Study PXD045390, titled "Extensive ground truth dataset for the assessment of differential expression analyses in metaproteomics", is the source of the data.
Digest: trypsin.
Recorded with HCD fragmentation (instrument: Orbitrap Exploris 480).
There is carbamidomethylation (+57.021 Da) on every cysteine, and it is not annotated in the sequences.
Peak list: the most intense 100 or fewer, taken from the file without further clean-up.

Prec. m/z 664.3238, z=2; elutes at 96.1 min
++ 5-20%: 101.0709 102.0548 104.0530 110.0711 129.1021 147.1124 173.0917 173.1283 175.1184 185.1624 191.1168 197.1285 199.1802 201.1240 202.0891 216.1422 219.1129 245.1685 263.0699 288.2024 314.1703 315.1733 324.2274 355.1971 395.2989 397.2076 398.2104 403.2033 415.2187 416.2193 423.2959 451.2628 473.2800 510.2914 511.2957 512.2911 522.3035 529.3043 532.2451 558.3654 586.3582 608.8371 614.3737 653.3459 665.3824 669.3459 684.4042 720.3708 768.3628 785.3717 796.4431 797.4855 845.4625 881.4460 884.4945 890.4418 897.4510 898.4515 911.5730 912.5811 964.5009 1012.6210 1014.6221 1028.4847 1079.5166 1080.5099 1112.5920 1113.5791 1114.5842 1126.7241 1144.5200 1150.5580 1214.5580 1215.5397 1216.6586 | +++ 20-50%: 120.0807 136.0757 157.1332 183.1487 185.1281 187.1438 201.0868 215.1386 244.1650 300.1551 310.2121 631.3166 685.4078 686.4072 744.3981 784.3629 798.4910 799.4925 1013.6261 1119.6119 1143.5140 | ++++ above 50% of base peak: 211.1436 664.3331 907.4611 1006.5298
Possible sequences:
  IADMLDM(+15.99)AYIR (fairly high)
  IADM(+15.99)LDMAYIR (very low)
PTMs: oxidation on M7; Formula: C57H94N14O18S2; Monoisotopic mass: 1326.6312 Da; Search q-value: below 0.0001; Measured neutral mass: 1326.633 Da; Residues whose order the peaks leave open: none
Fragment assignments for the leading candidate: imm. M at 104.0530; imm. Y at 136.0757; a2 at 157.1332; y1 at 175.1184; b2 at 185.1281; y2 at 288.2024; b3 at 300.1551; y3 at 451.2628; y4 at 522.3035; y5 at 669.3459; y6-CH4SO at 720.3708; y6 at 784.3629; y6 M+1 at 785.3717; y7 at 897.4510; y7 M+1 at 898.4515; y8 at 1028.4847; y9-CH4SO at 1079.5166; y9 at 1143.5140; y9 M+1 at 1144.5200; y10-CH4SO at 1150.5580; y10 at 1214.5580
Probable second peptide in the scan: AEITLLAQQLPK [z=2] - y1 at 147.1124; b2 at 201.0868; y2 at 244.1650; b3 at 314.1703; b4 at 415.2187; y6 at 684.4042; y7 at 797.4855